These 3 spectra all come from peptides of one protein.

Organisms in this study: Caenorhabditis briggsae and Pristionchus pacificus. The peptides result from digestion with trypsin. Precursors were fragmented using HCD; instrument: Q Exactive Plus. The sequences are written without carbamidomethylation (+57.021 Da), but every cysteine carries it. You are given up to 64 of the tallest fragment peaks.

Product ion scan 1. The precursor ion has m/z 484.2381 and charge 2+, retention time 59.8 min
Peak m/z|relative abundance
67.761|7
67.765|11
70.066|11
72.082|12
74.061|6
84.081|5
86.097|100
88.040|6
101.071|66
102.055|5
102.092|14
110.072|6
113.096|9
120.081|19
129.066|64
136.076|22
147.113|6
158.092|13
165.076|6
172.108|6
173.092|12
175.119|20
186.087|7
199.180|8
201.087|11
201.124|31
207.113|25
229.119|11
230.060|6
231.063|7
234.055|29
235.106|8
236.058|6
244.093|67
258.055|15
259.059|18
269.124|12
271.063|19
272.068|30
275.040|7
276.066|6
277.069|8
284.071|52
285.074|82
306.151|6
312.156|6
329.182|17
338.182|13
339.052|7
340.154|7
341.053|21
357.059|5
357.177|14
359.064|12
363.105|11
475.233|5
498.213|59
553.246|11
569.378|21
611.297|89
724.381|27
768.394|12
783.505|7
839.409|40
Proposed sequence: GADLLCYR (99%)
Ions assigned: 86.097 -> immonium L/I; 88.040 -> immonium D; 101.071 -> a2; 129.066 -> b2; 136.076 -> immonium Y; 158.092 -> y1-NH3; 175.119 -> y1; 201.124 -> internal DL-CO; 229.119 -> internal DL; 244.093 -> b3; 306.151 -> y4++; 329.182 -> a4; 338.182 -> y2; 357.177 -> b4; 475.233 -> p-H2O++; 498.213 -> y3; 611.297 -> y4; 724.381 -> y5; 839.409 -> y6

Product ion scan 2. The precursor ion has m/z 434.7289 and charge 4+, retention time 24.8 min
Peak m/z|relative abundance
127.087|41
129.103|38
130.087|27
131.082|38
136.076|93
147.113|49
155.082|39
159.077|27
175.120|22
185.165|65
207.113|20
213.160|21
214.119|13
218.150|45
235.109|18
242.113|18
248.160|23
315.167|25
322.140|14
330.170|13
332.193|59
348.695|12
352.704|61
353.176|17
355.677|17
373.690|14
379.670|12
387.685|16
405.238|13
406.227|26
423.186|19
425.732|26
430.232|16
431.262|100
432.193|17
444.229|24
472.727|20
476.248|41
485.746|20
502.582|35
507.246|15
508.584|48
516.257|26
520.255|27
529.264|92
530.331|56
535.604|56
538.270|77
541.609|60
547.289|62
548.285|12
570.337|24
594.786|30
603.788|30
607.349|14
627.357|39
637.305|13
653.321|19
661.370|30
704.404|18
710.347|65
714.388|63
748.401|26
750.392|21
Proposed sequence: IVHREDHTSMVVNAK (99%)
Ions assigned: 129.103 -> y1-H2O; 130.087 -> y1-NH3; 147.113 -> y1; 185.165 -> a2; 213.160 -> b2; 214.119 -> internal VN; 218.150 -> y2; 315.167 -> y3-NH3; 330.170 -> b8+++; 332.193 -> y3; 431.262 -> y4; 444.229 -> b7++; 485.746 -> b8-H2O++; 508.584 -> y13+++; 529.264 -> b9-H2O++; 530.331 -> y5; 538.270 -> b9++; 541.609 -> y14+++; 594.786 -> b10-H2O++; 603.788 -> b10++; 653.321 -> b11++; 661.370 -> y6; 748.401 -> y7; 750.392 -> b6

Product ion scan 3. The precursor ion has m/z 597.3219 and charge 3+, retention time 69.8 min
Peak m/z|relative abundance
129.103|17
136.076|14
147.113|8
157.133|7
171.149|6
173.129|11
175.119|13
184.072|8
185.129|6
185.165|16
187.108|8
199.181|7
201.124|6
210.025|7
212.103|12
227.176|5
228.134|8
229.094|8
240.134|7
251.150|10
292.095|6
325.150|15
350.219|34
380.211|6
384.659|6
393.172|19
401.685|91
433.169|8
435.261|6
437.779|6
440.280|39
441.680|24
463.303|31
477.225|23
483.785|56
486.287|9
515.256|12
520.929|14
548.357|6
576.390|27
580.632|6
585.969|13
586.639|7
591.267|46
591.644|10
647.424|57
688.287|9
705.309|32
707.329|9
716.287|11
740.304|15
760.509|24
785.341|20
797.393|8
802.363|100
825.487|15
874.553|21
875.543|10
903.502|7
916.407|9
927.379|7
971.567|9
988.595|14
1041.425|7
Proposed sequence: VIHLIALNNPNNGNMR (99%)
Ions assigned: 157.133 -> internal IA-CO; 175.119 -> y1; 185.129 -> internal IA; 185.165 -> a2; 199.181 -> internal LI-CO; 212.103 -> internal NP; 227.176 -> internal LI; 228.134 -> internal LN; 229.094 -> internal NN; 251.150 -> internal IH; 350.219 -> b3; 393.172 -> y7-NH3++; 401.685 -> y7++; 437.779 -> b8++; 463.303 -> b4; 477.225 -> y4; 486.287 -> b9-NH3++; 576.390 -> b5; 591.267 -> y5; 591.644 -> p-NH3+++; 647.424 -> b6; 688.287 -> y6-NH3; 705.309 -> y6; 760.509 -> b7; 785.341 -> y7-NH3; 802.363 -> y7; 874.553 -> b8; 916.407 -> y8; 971.567 -> b9-NH3; 988.595 -> b9

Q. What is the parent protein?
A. Cle-1 (WBGene00096046, A0A2A6CIR4, Pristionchus pacificus).